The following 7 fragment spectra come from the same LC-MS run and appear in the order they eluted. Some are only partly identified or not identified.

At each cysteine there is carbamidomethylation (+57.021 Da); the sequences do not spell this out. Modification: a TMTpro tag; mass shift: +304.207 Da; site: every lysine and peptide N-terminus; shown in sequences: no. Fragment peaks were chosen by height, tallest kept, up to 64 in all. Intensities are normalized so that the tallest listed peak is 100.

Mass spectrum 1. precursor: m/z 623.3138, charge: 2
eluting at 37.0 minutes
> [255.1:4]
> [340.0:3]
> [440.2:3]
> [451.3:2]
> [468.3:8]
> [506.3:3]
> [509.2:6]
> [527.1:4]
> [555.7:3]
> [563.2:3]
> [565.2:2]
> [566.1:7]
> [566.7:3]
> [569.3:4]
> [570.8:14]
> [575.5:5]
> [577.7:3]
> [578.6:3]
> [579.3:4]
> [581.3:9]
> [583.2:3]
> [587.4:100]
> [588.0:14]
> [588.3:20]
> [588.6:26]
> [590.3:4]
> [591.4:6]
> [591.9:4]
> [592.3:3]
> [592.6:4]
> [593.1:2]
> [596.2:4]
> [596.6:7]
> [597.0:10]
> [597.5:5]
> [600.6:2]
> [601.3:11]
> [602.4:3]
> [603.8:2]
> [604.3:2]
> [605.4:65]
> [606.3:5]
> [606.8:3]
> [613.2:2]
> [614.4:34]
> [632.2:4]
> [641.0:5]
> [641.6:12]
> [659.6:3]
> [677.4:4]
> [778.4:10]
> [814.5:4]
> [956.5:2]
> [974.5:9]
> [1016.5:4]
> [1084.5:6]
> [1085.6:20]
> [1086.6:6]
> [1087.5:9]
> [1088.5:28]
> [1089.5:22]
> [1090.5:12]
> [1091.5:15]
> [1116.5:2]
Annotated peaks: 614.4: precursor-H2O++, 778.4: y7, 974.5: b6, 468.3: b1, 255.1: y2-NH3, 677.4: y6, 569.3: b2, 814.5: b5, 440.2: a1, 956.5: b6-H2O
Best match: YTGTSCPR (confidence 0.90)
Modified residues: only the fixed ones; Explained intensity: 13%; Taxon: Streptomyces formicae; Stretches of unproven order: G3-S5, P7-R8

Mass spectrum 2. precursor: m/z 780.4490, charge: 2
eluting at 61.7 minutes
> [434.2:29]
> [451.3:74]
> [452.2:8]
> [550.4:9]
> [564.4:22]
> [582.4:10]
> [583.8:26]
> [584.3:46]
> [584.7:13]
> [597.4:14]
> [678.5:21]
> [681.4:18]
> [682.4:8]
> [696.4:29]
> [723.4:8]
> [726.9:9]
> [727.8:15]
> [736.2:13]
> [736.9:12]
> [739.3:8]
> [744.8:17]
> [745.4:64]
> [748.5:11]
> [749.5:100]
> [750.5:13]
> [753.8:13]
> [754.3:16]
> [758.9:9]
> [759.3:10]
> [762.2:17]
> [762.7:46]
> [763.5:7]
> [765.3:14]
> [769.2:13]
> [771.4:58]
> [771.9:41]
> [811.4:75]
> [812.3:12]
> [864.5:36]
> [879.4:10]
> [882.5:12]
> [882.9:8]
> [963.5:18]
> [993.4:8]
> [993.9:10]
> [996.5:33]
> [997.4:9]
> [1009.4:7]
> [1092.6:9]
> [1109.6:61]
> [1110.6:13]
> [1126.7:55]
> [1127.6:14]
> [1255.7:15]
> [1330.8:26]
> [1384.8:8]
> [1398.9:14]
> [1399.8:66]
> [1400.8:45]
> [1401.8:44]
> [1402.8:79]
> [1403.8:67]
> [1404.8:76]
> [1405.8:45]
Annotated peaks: 749.5: y4, 811.4: b4, 451.3: y1, 1109.6: b7, 771.4: precursor-H2O++, 1126.7: y7, 864.5: y5, 996.5: b6, 434.2: b1, 696.4: b3, 564.4: y2, 678.5: y3, 963.5: y6, 597.4: b2, 1127.6: y7 isotope, 1110.6: b7 isotope, 750.5: y4 isotope, 812.3: b4 isotope, 882.5: b5, 997.4: b6 isotope, 1092.6: b7-NH3, 452.2: y1 isotope
Best match: EYVDANIK (confidence 0.50); or EYVDANLK (confidence 0.50)
Mass alone cannot separate the I and L versions.

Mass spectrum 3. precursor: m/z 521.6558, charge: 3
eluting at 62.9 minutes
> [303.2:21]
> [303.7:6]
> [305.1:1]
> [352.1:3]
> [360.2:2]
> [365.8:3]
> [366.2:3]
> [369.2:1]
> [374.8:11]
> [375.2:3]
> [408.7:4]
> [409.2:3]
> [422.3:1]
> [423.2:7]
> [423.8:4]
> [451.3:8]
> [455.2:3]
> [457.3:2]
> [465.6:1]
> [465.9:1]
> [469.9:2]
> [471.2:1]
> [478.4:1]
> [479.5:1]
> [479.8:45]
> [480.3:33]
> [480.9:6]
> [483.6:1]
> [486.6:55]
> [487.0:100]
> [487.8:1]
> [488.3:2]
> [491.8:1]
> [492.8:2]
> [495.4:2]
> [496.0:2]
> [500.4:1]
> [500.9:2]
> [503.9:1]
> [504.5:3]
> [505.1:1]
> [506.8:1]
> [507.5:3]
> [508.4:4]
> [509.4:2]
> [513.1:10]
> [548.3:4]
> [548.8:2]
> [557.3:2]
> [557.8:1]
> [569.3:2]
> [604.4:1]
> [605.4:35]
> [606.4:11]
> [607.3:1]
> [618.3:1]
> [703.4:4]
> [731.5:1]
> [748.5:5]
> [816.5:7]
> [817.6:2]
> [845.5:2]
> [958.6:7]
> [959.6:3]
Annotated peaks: 479.8: b7++, 605.4: y3, 303.2: y3++, 606.4: y3 isotope, 451.3: y1, 958.6: b7, 423.2: b6++, 508.4: y2, 959.6: b7 isotope, 366.2: b5++, 845.5: b6, 509.4: y2 isotope
Best match: GQGAINLPGK (confidence 0.90)
Modified residues: only the fixed ones; Explained intensity: 32%; Taxon: Streptomyces formicae; Stretches of unproven order: G1-I5

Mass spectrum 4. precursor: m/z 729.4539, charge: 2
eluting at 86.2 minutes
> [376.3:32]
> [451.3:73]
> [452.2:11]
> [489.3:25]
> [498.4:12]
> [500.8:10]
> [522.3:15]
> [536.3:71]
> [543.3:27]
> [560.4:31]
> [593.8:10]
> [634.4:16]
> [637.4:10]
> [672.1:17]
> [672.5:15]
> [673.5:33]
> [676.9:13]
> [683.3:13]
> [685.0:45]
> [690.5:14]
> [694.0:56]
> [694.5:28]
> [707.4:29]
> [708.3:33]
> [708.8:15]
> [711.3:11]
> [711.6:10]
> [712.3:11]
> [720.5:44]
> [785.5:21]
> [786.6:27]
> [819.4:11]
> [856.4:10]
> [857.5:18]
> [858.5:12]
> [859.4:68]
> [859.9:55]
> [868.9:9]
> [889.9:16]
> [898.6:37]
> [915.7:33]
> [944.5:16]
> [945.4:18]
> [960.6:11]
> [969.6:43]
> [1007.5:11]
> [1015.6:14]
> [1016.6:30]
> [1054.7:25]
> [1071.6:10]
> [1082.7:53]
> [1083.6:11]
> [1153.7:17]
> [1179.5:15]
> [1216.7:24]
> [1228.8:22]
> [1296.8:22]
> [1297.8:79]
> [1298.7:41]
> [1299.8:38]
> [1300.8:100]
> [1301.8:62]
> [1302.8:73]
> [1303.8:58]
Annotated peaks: 536.3: b7++, 1082.7: y10, 685.0: b10++, 720.5: precursor-H2O++, 969.6: y9, 898.6: y8, 915.7: b6, 673.5: b4, 376.3: b1, 560.4: b3, 543.3: y5, 786.6: b5, 1054.7: b7-NH3, 489.3: b2, 785.5: y7, 634.4: b9++, 672.5: y6, 1083.6: y10 isotope, 1071.6: b7
Best match: ALALLERPVTA (confidence 0.99)
Modified residues: only the fixed ones; Explained intensity: 33%; Taxon: Streptomyces formicae; Stretches of unproven order: P8-V9

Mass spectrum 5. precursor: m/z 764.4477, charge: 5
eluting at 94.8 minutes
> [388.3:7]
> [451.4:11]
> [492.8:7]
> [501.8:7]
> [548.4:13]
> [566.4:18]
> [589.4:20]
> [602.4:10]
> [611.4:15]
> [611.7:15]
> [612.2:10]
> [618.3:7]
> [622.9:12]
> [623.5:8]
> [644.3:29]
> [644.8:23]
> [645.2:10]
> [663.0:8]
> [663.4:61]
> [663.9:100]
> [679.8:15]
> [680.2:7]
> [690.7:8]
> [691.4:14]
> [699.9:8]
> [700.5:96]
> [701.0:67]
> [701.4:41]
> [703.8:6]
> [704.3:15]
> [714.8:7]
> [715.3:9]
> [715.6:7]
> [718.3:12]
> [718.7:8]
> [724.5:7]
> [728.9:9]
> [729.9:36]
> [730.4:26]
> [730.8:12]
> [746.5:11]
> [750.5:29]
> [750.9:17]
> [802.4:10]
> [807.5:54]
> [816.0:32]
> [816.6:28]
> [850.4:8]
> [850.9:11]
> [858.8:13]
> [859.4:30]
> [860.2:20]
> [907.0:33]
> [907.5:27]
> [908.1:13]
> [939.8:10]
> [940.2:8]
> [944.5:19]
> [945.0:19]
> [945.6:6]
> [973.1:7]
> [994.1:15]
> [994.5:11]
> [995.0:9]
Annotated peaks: 700.5: y11++, 907.0: b15-H2O++, 859.4: b14++, 730.4: y16+++, 944.5: b16++, 994.1: b17++, 451.4: y1, 939.8: y22+++, 602.4: b3, 850.4: b14-H2O++
Best match: VVVLDTAELDSAISLGVKPVGATHVEASK (confidence 0.90)
Modified residues: only the fixed ones; Explained intensity: 21%; Taxon: Streptomyces formicae; Stretches of unproven order: V1-V3, L4-A7, E8-I13, L15-G16, P19-S28

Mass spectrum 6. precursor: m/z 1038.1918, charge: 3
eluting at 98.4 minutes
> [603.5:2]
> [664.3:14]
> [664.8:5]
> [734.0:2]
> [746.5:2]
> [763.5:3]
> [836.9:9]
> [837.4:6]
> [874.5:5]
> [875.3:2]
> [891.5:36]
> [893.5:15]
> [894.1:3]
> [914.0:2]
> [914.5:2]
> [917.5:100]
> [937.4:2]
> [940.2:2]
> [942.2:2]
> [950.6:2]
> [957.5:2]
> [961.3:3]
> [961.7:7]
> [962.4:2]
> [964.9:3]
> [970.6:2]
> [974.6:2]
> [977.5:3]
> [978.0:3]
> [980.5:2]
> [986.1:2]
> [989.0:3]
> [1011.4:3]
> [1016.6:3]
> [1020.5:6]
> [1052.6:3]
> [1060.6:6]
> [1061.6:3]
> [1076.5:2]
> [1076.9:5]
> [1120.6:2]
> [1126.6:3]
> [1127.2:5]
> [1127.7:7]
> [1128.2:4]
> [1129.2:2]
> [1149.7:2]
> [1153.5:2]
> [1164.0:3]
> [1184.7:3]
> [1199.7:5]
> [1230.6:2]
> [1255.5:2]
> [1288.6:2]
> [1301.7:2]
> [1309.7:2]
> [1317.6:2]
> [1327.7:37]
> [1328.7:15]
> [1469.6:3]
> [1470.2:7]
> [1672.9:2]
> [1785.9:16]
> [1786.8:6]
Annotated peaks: 1327.7: y13 or b10, 1785.9: y17 or b14, 893.5: y17++ or b14++, 664.3: y13++, 836.9: b13++, 1060.6: y10, 1199.7: b8, 874.5: y8, 1052.6: b7, 1061.6: y10 isotope, 1230.6: y12, 937.4: b6, 1672.9: b13, 1076.5: b18++, 942.2: b15++, 970.6: b16++
Best match: LIGEGYDFGASEEIPGLVSGDGDELIR (confidence 0.90)
Modified residues: only the fixed ones; Explained intensity: 30%; Taxon: Streptomyces formicae; Stretches of unproven order: L1-Y6, G9-E13, G20-R27

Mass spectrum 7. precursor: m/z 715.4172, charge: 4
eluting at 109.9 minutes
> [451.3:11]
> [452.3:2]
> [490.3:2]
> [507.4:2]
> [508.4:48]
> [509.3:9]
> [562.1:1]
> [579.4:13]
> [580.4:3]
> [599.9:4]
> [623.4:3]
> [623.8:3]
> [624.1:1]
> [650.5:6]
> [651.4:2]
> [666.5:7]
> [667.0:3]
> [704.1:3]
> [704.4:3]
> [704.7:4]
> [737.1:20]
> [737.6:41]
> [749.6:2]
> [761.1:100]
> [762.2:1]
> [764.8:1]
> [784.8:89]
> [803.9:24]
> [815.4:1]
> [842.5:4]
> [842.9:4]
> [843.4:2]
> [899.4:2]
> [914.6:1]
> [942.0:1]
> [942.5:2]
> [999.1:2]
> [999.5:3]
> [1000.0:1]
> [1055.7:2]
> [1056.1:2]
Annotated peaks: 508.4: y2, 579.4: y3, 451.3: y1, 509.3: y2 isotope, 666.5: y11++, 650.5: y4, 599.9: b8++, 580.4: y3 isotope, 999.1: b16++, 651.4: y4 isotope, 452.3: y1 isotope
Best match: RSPDVPIEETVGVLAELVAAGK (confidence 0.90)
Modified residues: only the fixed ones; Explained intensity: 25%; Taxon: Streptomyces formicae; Stretches of unproven order: R1-E8, E9-V11, G12-E16, L17-V18

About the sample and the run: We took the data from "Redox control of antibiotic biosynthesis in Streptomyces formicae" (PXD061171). Species sampled: Streptomyces formicae. Biomass from SFM agar (5 days, cellophane) lysed in SDS, chloroform/methanol precipitation, trypsin digestion in SDC, TMT16plex labelling, pooled, high-pH reversed-phase fractionation, LC-MS/MS on Orbitrap Eclipse. Conditions of this sample: material: whole-cell biomass; medium: SFM agar; time: 5 days growth. The digesting enzyme was trypsin. Instrument: Orbitrap Eclipse, CID. Fragments were measured at unit resolution, so match them within 0.5 m/z.